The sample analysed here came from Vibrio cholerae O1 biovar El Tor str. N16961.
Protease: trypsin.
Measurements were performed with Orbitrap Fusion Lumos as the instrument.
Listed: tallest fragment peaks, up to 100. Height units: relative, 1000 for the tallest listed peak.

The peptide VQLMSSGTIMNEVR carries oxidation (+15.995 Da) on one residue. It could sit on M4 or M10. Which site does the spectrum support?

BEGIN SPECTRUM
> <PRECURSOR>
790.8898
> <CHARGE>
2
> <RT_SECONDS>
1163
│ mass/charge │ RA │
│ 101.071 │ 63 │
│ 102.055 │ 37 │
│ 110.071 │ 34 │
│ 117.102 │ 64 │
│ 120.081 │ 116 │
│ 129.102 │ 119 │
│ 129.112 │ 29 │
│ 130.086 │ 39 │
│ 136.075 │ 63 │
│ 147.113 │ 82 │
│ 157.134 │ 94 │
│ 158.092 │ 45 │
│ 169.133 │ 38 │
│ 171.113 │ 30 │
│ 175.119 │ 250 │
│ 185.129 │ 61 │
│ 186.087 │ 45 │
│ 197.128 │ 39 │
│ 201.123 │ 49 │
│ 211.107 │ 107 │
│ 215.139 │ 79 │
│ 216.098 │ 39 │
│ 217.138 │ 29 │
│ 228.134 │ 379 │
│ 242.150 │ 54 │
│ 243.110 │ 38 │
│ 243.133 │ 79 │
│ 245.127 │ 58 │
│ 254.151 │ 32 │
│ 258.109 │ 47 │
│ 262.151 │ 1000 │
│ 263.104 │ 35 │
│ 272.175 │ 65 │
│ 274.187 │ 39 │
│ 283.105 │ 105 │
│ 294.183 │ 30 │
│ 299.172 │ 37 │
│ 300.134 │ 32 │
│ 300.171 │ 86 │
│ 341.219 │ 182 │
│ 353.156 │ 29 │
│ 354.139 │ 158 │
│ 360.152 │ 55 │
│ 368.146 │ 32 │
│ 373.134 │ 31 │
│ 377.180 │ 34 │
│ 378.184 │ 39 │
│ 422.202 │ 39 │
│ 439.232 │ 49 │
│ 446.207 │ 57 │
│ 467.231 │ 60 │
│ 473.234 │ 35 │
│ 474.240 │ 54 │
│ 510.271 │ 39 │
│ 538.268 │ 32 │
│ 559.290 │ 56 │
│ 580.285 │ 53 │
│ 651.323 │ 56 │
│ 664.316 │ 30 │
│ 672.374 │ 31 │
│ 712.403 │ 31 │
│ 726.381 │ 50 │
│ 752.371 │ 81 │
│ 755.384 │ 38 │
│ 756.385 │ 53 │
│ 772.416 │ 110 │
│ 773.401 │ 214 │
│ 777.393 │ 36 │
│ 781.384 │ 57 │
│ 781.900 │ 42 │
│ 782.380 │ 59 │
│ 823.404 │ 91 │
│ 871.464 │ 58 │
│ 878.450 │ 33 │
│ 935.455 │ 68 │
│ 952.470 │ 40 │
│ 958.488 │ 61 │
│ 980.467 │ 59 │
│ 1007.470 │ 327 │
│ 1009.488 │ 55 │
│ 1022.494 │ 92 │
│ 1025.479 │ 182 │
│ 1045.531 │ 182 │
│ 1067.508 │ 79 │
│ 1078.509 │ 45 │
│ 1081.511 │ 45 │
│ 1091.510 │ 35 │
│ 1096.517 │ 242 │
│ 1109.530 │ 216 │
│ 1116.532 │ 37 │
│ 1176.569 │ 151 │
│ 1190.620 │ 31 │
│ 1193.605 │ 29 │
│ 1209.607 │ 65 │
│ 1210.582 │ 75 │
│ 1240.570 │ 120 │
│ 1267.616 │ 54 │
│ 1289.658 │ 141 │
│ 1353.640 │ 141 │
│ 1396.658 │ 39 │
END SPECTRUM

The residue carrying it is M10: VQLMSSGTIM(+15.99)NEVR. y8 at 935.455, y9 at 1022.494 and y10 at 1109.530 will fit M10 but will not fit M4.

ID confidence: 0.99
Explained peaks: b2 (228.134) | y1 (175.119) | y10 (1109.530) | y10-CH4SO (1045.531) | b3 (341.219) | y11-CH4SO (1176.569) | y12 (1353.640) | y12-CH4SO (1289.658) | y11 (1240.570) | b2-NH3 (211.107) | y9 (1022.494) | y8 (935.455) | imm Q (101.071) | precursor-NH3^2+ (782.380) | y8-CH4SO (871.464) | b5 (559.290) | y1-NH3 (158.092) | precursor-H2O^2+ (781.900) | y2 (274.187) | imm E (102.055) | y6 (777.393) | y10-H2O (1091.510) | y7 (878.450) | y5 (664.316) | imm R (129.112)